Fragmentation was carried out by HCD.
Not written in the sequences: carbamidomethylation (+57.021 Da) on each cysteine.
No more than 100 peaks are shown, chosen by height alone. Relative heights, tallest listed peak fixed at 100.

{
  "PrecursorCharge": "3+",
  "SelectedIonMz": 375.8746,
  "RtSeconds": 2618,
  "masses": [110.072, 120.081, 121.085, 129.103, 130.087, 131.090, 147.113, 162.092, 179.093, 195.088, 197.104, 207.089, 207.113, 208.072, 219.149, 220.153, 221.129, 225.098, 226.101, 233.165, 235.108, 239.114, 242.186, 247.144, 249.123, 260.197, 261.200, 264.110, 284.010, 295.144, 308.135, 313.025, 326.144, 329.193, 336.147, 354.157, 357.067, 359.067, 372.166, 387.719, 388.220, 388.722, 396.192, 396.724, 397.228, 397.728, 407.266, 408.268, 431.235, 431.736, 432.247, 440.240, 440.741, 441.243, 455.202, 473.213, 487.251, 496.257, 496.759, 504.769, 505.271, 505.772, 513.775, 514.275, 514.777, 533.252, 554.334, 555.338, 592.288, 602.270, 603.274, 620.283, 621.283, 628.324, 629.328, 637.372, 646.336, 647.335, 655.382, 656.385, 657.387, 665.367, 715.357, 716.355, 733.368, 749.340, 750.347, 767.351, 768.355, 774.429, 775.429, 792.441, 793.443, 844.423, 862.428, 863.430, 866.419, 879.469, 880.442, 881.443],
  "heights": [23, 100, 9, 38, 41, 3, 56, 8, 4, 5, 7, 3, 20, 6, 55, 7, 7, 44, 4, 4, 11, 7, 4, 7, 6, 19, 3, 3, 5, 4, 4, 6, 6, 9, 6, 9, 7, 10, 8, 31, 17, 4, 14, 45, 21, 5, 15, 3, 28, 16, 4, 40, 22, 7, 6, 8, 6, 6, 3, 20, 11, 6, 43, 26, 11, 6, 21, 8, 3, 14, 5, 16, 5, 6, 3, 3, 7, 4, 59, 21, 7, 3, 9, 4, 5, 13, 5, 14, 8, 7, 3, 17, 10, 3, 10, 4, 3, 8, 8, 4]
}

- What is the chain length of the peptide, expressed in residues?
  Peptide length = 9 residues.

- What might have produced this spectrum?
  VFSHTFFIK (prob. 0.99)

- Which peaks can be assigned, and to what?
  y1 (147.113); y2 (260.197); y3 (407.266); y4 (554.334); y5 (655.382); y6 (792.441); y6^2 (396.724); y7 (879.469); y7^2 (440.240); y8^2 (513.775); b2 (247.144); b7 (866.419); y1-H2O (129.103); y1-NH3 (130.087); y2-H2O (242.186); y5-H2O (637.372); y6-H2O (774.429); y6-H2O^2 (387.719); y7-H2O^2 (431.235); y8-H2O^2 (504.769); a2 (219.149); internal SH-CO (197.104); internal SH-H2O (207.089); internal FS-CO (207.113); internal TF-CO (221.129); internal SH (225.098); internal FS (235.108); internal HT (239.114); internal TF (249.123); internal FF (295.144); internal SHT-H2O (308.135); internal SHT (326.144); internal FSH-H2O (354.157); internal FSH (372.166); internal TFF (396.192); internal FSHT (473.213); internal HTFF (533.252); Imm-H (110.072); Imm-F (120.081); Imm-F M+1 (121.085); y1-NH3 M+1 (131.090); a2 M+1 (220.153); internal SH M+1 (226.101); y2 M+1 (261.200); y6-H2O^2 M+1 (388.220); y6-H2O^2 M+2 (388.722); y6^2 M+1 (397.228); y6^2 M+2 (397.728); y3 M+1 (408.268); y7-H2O^2 M+1 (431.736); y7^2 M+1 (440.741); y7^2 M+2 (441.243); y8-H2O^2 M+1 (505.271); y8-H2O^2 M+2 (505.772); y8^2 M+1 (514.275); y8^2 M+2 (514.777); y4 M+1 (555.338); y5 M+1 (656.385); y5 M+2 (657.387); y6-H2O M+1 (775.429); y6 M+1 (793.443)

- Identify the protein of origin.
  Folliculin (FLCN, Q8NFG4), residues 151 to 159.

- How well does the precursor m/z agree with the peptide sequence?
  Theoretical m/z 375.8746; mass error +0.1 ppm.

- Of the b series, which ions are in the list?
  b2 and b7.

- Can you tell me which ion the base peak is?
  m/z 120.081 is identified as Imm-F, representing the immonium ion of phenylalanine.